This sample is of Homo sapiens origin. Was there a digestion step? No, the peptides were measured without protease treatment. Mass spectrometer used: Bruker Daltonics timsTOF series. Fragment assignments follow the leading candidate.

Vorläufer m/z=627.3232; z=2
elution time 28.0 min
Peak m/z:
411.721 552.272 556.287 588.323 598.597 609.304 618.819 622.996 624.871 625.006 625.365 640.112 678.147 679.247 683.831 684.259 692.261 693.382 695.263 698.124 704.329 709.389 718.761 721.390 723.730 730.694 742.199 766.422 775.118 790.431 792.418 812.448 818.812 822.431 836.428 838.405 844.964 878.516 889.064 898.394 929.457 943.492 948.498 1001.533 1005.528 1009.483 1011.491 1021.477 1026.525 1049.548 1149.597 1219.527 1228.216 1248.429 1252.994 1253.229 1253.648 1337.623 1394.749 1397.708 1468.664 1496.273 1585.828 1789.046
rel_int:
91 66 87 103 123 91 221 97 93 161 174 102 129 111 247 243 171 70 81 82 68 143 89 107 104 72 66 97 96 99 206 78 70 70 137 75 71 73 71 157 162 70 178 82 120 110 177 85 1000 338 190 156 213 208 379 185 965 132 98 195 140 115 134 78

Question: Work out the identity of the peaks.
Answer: 556.287 y_4; 618.819 precursor-NH3++; 721.390 internal PHHVHL; 792.418 y_6; 929.457 y_7; 948.498 b_8; 1026.525 y_8; 1049.548 b_9; 1253.648 precursor

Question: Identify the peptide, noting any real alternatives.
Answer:
  NLPHHVHLTW (confidence 99%)

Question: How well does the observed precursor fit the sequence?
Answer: Theoretical m/z 627.3305; mass error -11.7 ppm.

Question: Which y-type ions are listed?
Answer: y4, y6, y7 and y8.

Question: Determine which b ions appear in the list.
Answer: b8 and b9.